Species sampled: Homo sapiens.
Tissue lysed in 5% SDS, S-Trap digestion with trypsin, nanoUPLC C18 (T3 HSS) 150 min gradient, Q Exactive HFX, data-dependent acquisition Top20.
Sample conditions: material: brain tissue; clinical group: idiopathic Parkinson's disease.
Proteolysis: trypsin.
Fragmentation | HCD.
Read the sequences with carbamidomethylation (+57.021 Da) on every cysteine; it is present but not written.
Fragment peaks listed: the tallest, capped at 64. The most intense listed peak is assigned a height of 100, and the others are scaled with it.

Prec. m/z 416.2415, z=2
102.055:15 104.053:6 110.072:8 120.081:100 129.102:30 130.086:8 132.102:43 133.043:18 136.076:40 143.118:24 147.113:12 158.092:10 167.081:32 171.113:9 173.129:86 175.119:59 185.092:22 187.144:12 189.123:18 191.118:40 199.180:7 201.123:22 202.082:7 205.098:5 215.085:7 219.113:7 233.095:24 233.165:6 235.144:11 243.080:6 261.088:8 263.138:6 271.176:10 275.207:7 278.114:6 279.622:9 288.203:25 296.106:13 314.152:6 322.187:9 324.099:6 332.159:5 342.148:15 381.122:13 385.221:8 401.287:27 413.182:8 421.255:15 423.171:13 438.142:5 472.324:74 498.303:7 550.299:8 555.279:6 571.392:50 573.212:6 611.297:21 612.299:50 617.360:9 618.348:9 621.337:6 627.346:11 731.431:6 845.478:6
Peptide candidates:
* EMVALLR, near certain
Theoretical neutral mass: 830.4684 Da | Intensity explained: 29% | Cleavages seen: 5 of 6 | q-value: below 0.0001 | Protein's organism: Homo sapiens | Measured neutral mass: 830.468 Da
Annotated peaks:
472.324,y4
175.119,y1
571.392,y5
401.287,y3
288.203,y2
233.095,a2
102.055,a1
342.148,b3-H2O
271.176,y2-NH3
158.092,y1-NH3
261.088,b2
413.182,b4-H2O
104.053,Imm-M
243.080,b2-H2O